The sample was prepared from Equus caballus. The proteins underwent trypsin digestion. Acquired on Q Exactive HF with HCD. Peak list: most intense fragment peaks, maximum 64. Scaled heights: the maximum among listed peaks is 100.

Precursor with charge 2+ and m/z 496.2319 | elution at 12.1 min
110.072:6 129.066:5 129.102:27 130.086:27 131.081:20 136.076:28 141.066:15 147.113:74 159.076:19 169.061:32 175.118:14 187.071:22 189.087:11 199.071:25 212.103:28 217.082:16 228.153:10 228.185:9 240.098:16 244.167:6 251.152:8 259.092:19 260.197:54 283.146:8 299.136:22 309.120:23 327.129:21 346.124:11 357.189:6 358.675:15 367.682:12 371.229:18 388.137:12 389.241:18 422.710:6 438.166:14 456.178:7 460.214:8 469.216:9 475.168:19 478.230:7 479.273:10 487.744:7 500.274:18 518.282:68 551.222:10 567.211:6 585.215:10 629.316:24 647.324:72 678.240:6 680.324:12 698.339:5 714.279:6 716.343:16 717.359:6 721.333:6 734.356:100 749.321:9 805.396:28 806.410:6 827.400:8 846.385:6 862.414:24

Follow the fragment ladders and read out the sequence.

Precursor record: m/z 496.2319 | charge 2+ | neutral mass 990.449 Da.

From the C-terminus, the y series, with water plus one proton (19.018) as its origin:
y1 147.113: +128.095 = K
y2 260.197: +113.084 = L/I
y3 389.241: +129.044 = E
y4 518.282: +129.041 = E
y5 647.324: +129.042 = E
y6 734.356: +87.032 = S
y7 805.396: +71.040 = A
y8 862.414: +57.018 = G
Interval from the last y ion to the full peptide (MH+): 129.04 = E

Peptide matched to the spectrum: EGASEEEIK, computed mass 990.451 Da. Caveat: nothing in these steps tells L from I.

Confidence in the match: secure, 99%
Labelled peaks:
129.066	internal GA
129.102	y1-18
130.086	y1-17
147.113	y1
159.076	a2
169.061	b2-18
187.071	b2
189.087	internal SE-28
199.071	internal SE-18
217.082	internal SE
240.098	b3-18
259.092	internal EE
260.197	y2
327.129	b4-18
346.124	internal SEE
358.675	y6-18^2+
367.682	y6^2+
371.229	y3-18
388.137	internal EEE
389.241	y3
422.710	y8-18^2+
475.168	internal SEEE
500.274	y4-18
518.282	y4
585.215	b6-18
629.316	y5-18
647.324	y5
716.343	y6-18
734.356	y6
805.396	y7
862.414	y8